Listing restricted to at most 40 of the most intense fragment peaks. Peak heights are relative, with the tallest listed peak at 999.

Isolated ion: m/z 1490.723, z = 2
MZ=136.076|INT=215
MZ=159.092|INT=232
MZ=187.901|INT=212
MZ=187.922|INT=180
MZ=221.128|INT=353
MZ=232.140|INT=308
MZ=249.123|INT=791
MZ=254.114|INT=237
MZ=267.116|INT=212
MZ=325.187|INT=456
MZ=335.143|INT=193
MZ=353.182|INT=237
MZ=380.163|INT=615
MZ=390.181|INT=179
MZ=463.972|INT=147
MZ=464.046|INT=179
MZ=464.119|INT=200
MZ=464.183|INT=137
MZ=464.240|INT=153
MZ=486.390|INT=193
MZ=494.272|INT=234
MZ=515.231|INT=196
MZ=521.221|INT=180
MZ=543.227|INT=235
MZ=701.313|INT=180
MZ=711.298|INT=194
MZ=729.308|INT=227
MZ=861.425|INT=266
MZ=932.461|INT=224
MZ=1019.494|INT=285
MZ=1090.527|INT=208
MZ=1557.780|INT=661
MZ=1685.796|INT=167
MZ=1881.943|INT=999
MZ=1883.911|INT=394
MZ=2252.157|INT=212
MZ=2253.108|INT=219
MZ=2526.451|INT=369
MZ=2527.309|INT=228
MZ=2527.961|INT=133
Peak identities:
ion	m/z
y(2)	232.140
y(4)	494.272
y(7)	861.425
y(8)	932.461
y(9)	1019.494
y(10)	1090.527
y(14)	1557.780
y(17)	1881.943
b(2)	249.123
b(3)	380.163
b(4)	543.227
b(5)	729.308
b(5)-18	711.298
a(2)	221.128
a(4)	515.231
a(5)	701.313
int. PVQ	325.187
immonium Y	136.076
immonium W	159.092
Best hit: TFMYWPSSVPVQPEQLASAGFYYVGR
Conf.: 99%
Mods: none
Chemical formula: C141H198N32O38S
Calculated monoisotopic mass: 2979.4266 Da
Share of listed intensity explained: 61%
Cleavages seen: 12 of 25
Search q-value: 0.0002
Residues whose order the peaks leave open: T1-F2, P6-V9, P10-Q12, P13-L16, G20-Y22, Y23-V24, G25-R26

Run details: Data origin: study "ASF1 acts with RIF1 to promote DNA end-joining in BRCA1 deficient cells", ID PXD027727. The sample analysed here came from Homo sapiens. Proteins were digested with trypsin. Instrument: Q Exactive HF; fragmentation: HCD.